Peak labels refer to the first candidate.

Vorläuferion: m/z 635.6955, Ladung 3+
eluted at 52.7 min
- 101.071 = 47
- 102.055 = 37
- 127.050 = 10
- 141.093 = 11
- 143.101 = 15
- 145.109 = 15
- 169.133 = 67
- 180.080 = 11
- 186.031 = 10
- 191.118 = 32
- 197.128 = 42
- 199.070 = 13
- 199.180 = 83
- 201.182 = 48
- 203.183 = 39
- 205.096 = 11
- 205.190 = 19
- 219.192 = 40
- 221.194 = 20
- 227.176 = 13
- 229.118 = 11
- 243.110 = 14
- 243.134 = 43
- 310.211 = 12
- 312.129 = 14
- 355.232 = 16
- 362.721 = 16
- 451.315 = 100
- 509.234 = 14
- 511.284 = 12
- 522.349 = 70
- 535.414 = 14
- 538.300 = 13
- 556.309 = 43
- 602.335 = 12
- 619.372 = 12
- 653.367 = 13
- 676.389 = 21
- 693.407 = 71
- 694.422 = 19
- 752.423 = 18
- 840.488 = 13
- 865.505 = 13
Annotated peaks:
451.32,y1
522.35,y2
693.41,y4
840.49,y5
227.18,b2
355.23,b3
556.31,b5
653.37,b6
752.42,b7
865.51,b8
619.37,y3-NH3
676.39,y4-NH3
538.30,b5-H2O
199.18,a2
169.13,PV-CO internal
197.13,PV internal
205.10,FG internal
243.13,LE internal
310.21,PVL internal
101.07,Q immonium
102.06,E immonium
Ranking:
1. LLQSNPVLEAFGNAK[+304.2054] 99%
Modified residues: an iTRAQ 8-plex tag on K15
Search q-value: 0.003

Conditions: Digest: trypsin. Mass spectrometer used: Q Exactive.